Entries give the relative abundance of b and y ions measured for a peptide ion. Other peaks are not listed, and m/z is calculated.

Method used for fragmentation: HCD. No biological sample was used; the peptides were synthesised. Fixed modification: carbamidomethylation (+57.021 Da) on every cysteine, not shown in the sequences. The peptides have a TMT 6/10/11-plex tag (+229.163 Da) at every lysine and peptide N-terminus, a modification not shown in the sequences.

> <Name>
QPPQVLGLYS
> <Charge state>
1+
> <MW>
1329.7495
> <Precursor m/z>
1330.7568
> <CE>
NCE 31
peak_mz, height (%), annotation
973.54, 100.00, y9+
358.23, 34.01, b1+
779.46, 22.00, b5+
892.55, 18.01, b6+
680.39, 16.00, b4+
1062.65, 16.00, b8+
949.57, 14.00, b7+
455.28, 9.00, b2+
1225.71, 9.00, b9+
876.48, 4.00, y8+

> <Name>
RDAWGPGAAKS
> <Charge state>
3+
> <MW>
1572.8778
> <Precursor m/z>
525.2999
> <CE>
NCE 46
peak_mz, height (%), annotation
662.40, 100.00, y5+
251.15, 93.02, b2++
534.34, 64.99, y3+
485.26, 60.01, b7++
463.31, 54.98, y2+
605.38, 41.99, y4+
408.22, 33.01, b5++
816.48, 31.01, y7+
501.30, 30.00, b2+
386.27, 27.00, b1+
520.78, 26.00, b8++
556.30, 26.00, b9++
815.44, 26.00, b5+
759.46, 23.00, y6+
572.34, 21.00, b3+
286.67, 18.01, b3++
193.64, 17.00, b1++
380.23, 17.00, y6++
758.41, 17.00, b4+
456.75, 14.00, b6++
1111.58, 11.00, b9+

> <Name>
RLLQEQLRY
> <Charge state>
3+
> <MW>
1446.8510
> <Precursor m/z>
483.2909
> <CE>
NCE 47
peak_mz, height (%), annotation
435.27, 100.00, b5++
193.64, 85.01, b1++
370.75, 64.99, b4++
499.30, 54.00, b6++
579.32, 46.00, y4+
612.44, 39.99, b3+
708.37, 35.01, y5+
451.27, 34.01, y3+
869.54, 31.01, b5+
338.18, 29.00, y2+
836.43, 24.00, y6+
386.27, 22.00, b1+
740.50, 20.00, b4+
306.72, 18.01, b3++
555.85, 16.00, b7++
182.08, 13.00, y1+
949.51, 10.00, y7+
997.60, 10.00, b6+
1062.59, 9.00, y8+
250.18, 7.00, b2++

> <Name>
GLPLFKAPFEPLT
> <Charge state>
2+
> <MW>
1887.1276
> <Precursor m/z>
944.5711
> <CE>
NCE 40
peak_mz, height (%), annotation
400.28, 100.00, b2+
287.19, 89.01, b1+
557.87, 50.98, b6++
715.45, 43.99, b9++
593.39, 42.99, b7++
610.41, 30.00, b4+
757.48, 21.00, b5+
779.97, 18.99, b10++
330.20, 16.00, y3+
1114.74, 12.00, b6+
233.15, 10.00, y2+
497.33, 10.00, b3+
1131.66, 8.00, y8+
1185.78, 7.00, b7+
828.50, 6.00, b11++
641.92, 5.00, b8++
459.24, 1.00, y4+

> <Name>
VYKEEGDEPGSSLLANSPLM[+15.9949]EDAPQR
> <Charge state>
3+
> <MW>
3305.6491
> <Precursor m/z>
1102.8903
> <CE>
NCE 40
peak_mz, height (%), annotation
471.27, 100.00, y4+
640.35, 66.02, b7++
704.87, 27.00, b8++
1279.69, 23.00, b7+
400.23, 18.99, y3+
329.24, 18.01, b1+
175.12, 15.00, y1+
868.94, 13.00, b12++
1408.74, 13.00, b8+
586.29, 12.00, y5+
825.42, 12.00, b11++
554.33, 10.00, b5++
781.91, 10.00, b10++
715.34, 8.00, y6+
489.80, 7.00, b4++
492.30, 7.00, b2+
925.48, 7.00, b13++
978.60, 6.00, b4+
849.56, 5.00, b3+
1107.65, 5.00, b5+
425.28, 4.00, b3++
753.40, 4.00, b9++
582.84, 3.00, b6++
982.02, 3.00, b14++
1072.51, 3.00, y9+
303.18, 2.00, y2+
862.37, 2.00, y7+
1074.56, 2.00, b16++
1159.54, 2.00, y10+
1164.67, 2.00, b6+
1273.58, 2.00, y11+
1562.81, 2.00, b10+
1017.54, 1.00, b15++
1344.62, 1.00, y12+
1649.84, 1.00, b11+

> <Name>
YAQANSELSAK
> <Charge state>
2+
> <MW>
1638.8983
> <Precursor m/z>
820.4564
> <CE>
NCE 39
peak_mz, height (%), annotation
393.23, 100.00, b1+
376.28, 71.00, y1+
464.27, 64.99, b2+
592.33, 64.99, b3+
534.34, 52.00, y3+
447.31, 38.99, y2+
647.43, 30.00, y4+
663.37, 26.00, b4+
863.50, 23.00, y6+
993.48, 20.00, b7+
777.41, 17.00, b5+
977.55, 12.00, y7+
1048.58, 11.00, y8+
776.47, 10.00, y5+
1176.64, 8.00, y9+
1247.68, 8.00, y10+
1106.57, 7.00, b8+
1193.60, 6.00, b9+
1264.64, 3.00, b10+

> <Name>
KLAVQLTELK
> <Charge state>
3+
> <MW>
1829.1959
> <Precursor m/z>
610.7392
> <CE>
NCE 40
peak_mz, height (%), annotation
386.28, 100.00, b3++
499.84, 99.02, b5++
719.45, 56.98, y4+
435.81, 50.00, b4++
376.28, 47.00, y1+
489.36, 39.99, y2+
350.76, 34.01, b2++
618.40, 29.00, y3+
832.53, 26.00, y5+
556.38, 24.00, b6++
771.55, 21.00, b3+
294.22, 20.00, b1++
870.62, 18.01, b4+
998.68, 15.00, b5+
587.43, 14.00, b1+
960.59, 13.00, y6+
606.91, 11.00, b7++
700.51, 10.00, b2+
671.43, 8.00, b8++
1059.66, 8.00, y7+
1130.70, 5.00, y8+
1243.78, 4.00, y9+
1111.76, 3.00, b6+
727.97, 2.00, b9++
1212.81, 2.00, b7+
1341.85, 2.00, b8+

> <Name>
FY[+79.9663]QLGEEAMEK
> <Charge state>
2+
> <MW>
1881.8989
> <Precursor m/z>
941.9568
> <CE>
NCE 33
peak_mz, height (%), annotation
376.28, 100.00, y1+
1022.50, 58.01, y7+
377.24, 47.00, b1+
707.40, 47.00, y4+
861.41, 46.00, b4+
505.32, 42.99, y2+
748.33, 41.99, b3+
636.36, 36.01, y3+
836.44, 35.01, y5+
620.27, 26.00, b2+
1247.55, 26.00, b8+
1047.47, 24.00, b6+
1135.59, 18.01, y8+
1176.52, 17.00, b7+
918.43, 15.00, b5+
1507.64, 13.00, b10+
965.48, 9.00, y6+
1263.65, 9.00, y9+
1506.67, 9.00, y10+
1378.60, 7.00, b9+

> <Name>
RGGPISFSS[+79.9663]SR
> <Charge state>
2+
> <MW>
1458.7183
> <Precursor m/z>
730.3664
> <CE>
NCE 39
peak_mz, height (%), annotation
175.12, 100.00, y1+
262.15, 58.01, y2+
386.27, 41.99, b1+
472.78, 18.01, b7++
944.55, 16.00, b7+
399.25, 15.00, b6++
797.48, 14.00, b6+
710.45, 12.00, b5+
500.31, 7.00, b3+
516.30, 6.00, b8++

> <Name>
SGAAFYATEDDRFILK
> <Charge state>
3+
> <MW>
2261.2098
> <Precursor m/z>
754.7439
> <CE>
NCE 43
peak_mz, height (%), annotation
376.28, 100.00, y1+
663.37, 89.99, b5+
516.30, 87.01, b4+
489.36, 64.99, y2+
445.26, 56.98, b3+
510.82, 54.00, y6++
453.31, 48.00, y5++
826.43, 31.01, b6+
317.20, 27.00, b1+
602.44, 27.00, y3+
749.51, 27.00, y4+
374.22, 26.00, b2+
897.47, 18.01, b7+
757.36, 7.00, b12++
568.34, 6.00, y7++
1020.64, 6.00, y6+
873.97, 5.00, y12++
1242.58, 5.00, b10+
905.61, 4.00, y5+
1365.76, 4.00, y9+
718.90, 3.00, y10++
800.43, 3.00, y11++
909.49, 3.00, y13++
973.51, 3.00, y15++

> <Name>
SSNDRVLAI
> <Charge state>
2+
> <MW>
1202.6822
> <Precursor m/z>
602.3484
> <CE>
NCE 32
peak_mz, height (%), annotation
633.30, 100.00, b4+
571.39, 91.99, y5+
536.80, 89.01, b8++
395.21, 81.98, b5++
501.28, 60.99, b7++
203.14, 38.99, y2+
444.74, 28.00, b6++
317.20, 24.00, b1+
518.28, 15.00, b3+
132.10, 14.00, y1+
887.49, 12.00, y8+
444.25, 8.00, y8++
404.23, 7.00, b2+
888.47, 7.00, b6+
686.42, 5.00, y6+
800.46, 4.00, y7+
316.22, 3.00, y3+
415.29, 2.00, y4+

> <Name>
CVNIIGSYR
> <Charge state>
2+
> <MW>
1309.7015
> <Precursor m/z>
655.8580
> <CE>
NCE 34
peak_mz, height (%), annotation
175.12, 100.00, y1+
716.40, 87.01, b4+
603.31, 72.02, b3+
390.20, 62.99, b1+
829.48, 42.99, b5+
921.52, 34.01, y8+
822.45, 32.01, y7+
973.53, 30.00, b7+
886.50, 26.00, b6+
595.32, 25.00, y5+
489.27, 18.99, b2+
482.24, 17.00, y4+
1136.60, 17.00, b8+
708.40, 16.00, y6+
338.18, 11.00, y2+

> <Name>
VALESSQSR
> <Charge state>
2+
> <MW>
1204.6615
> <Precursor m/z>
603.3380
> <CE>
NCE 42
peak_mz, height (%), annotation
175.12, 100.00, y1+
329.24, 60.99, b1+
400.28, 56.98, b2+
877.44, 54.98, y8+
513.36, 50.00, b3+
564.27, 48.00, y5+
642.40, 48.00, b4+
729.43, 28.00, b5+
693.32, 20.00, y6+
806.40, 17.00, y7+
816.47, 14.00, b6+
262.15, 13.00, y2+
477.24, 9.00, y4+
390.21, 7.00, y3+
944.53, 5.00, b7+

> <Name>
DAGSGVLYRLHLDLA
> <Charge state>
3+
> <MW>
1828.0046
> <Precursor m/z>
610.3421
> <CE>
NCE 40
peak_mz, height (%), annotation
617.31, 100.00, b5+
574.82, 79.98, b9++
699.89, 71.00, b11++
716.38, 50.00, b6+
631.36, 40.99, b10++
813.94, 38.99, b13++
345.20, 17.00, b1+
560.29, 17.00, b4+
829.46, 15.00, b7+
473.26, 13.00, b3+
203.14, 12.00, y2+
416.23, 12.00, b2+
742.91, 9.00, y14++
1000.56, 7.00, y8+
756.43, 5.00, b12++
837.49, 4.00, y7+
1113.64, 4.00, y9+